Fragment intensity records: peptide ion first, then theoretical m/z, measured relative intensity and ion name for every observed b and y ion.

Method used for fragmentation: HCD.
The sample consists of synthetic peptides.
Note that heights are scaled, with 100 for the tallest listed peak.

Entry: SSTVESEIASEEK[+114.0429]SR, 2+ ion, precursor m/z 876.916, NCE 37
175.071 3 b2
175.119 15 y1
262.151 8 y2
276.119 12 b3
375.187 6 b4
504.289 19 y3
633.331 23 y4
762.374 16 y5
849.406 58 y6
920.443 100 y7
1033.527 62 y8
1162.570 28 y9
1249.602 71 y10
1378.645 51 y11
1477.713 6 y12

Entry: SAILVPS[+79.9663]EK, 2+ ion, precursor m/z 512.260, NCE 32
147.113 31 y1
159.076 53 b2
272.160 100 b3
276.155 22 y2
320.141 3 y5^2+
385.245 26 b4
443.154 12 y3
484.313 4 b5
540.207 58 y4
639.275 64 y5
752.359 48 y6
865.443 12 y7

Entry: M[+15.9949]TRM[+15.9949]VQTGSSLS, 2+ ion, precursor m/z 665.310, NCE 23
219.134 33 y2
306.166 17 y3
393.198 7 y4
440.704 13 b7^2+
450.219 17 y5
469.215 33 b8^2+
512.731 63 b9^2+
551.267 47 y6
556.247 100 b10^2+
612.789 73 b11^2+
651.295 23 b5
679.326 13 y7
779.354 60 b6
880.402 30 b7
937.423 17 b8
1024.455 33 b9
1111.487 47 b10

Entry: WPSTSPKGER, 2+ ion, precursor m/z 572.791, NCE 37
175.119 37 y1
284.139 6 b2
293.669 14 y5^2+
304.162 7 y2
337.185 11 y6^2+
361.183 20 y3
371.171 8 b3
387.709 6 y7^2+
431.225 19 y8^2+
479.751 87 y9^2+
489.278 7 y4
586.331 67 y5
673.363 41 y6
774.410 58 y7
784.399 7 b7
861.442 100 y8
958.495 98 y9

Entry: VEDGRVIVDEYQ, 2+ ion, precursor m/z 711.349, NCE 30
229.118 94 b2
344.145 39 b3
385.214 17 b7^2+
401.167 100 b4
1021.531 19 y8
1078.553 44 y9
1193.580 97 y10
1322.622 8 y11

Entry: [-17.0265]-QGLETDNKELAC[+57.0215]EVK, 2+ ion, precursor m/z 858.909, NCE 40
147.113 100 y1
169.061 7 b2
246.181 81 y2
282.145 53 b3
375.224 16 y3
411.187 35 b4
435.204 1 b8^2+
488.760 2 y8^2+
512.235 26 b5
535.254 45 y4
545.782 3 y9^2+
606.292 45 y5
627.262 5 b6
653.819 2 y11^2+
719.376 32 y6
741.305 6 b7
803.393 1 y14^2+
848.418 24 y7
869.400 4 b8
976.513 8 y8
998.443 33 b9
1090.556 6 y9
1111.527 9 b10
1182.564 3 b11
1205.583 5 y10
1306.631 4 y11

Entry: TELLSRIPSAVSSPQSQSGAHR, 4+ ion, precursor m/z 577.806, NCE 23
175.119 2 y1
231.098 46 b2
344.182 14 b3
350.703 6 b6^2+
407.245 5 b7^2+
440.236 3 y4
457.266 3 b4
484.239 11 y9^2+
499.246 14 y15^3+
527.268 6 y5
527.755 3 y10^2+
571.271 11 y11^2+
584.340 2 b11^2+
588.975 5 y17^3+
617.986 26 y18^3+
620.805 5 y12^2+
655.327 2 y6
655.680 43 y19^3+
693.375 100 y20^3+
699.840 5 y14^2+
700.399 3 b6
736.389 6 y21^3+
742.359 3 y7
748.366 20 y15^2+
813.483 8 b7
967.470 3 y9

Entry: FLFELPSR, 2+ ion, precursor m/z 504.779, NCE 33
236.648 5 y4^2+
261.160 25 b2
359.204 5 y3
408.228 3 b3
472.288 66 y4
601.330 25 y5
748.399 100 y6
861.483 11 y7

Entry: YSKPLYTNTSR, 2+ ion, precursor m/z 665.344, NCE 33
175.119 6 y1
251.103 4 b2
262.151 1 y2
379.198 3 b3
476.250 13 b4
477.242 2 y4
540.296 13 y9^2+
578.289 8 y5
583.812 3 y10^2+
741.353 15 y6
854.437 8 y7
951.489 100 y8
1079.584 3 y9

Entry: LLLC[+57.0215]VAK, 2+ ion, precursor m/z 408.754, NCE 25
147.113 2 y1
218.150 4 y2
227.175 19 b2
295.670 2 y5^2+
317.218 5 y3
352.212 2 y6^2+
477.249 13 y4
590.333 100 y5
703.417 30 y6

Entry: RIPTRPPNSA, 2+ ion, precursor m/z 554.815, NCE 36
177.087 11 y2
270.192 22 b2
312.701 5 b5^2+
388.183 5 y4
420.222 10 y8^2+
466.775 6 b8^2+
468.293 6 b4
485.235 53 y5
510.291 7 b9^2+
624.394 7 b5
641.337 4 y6
742.384 5 y7
839.437 100 y8
952.521 35 y9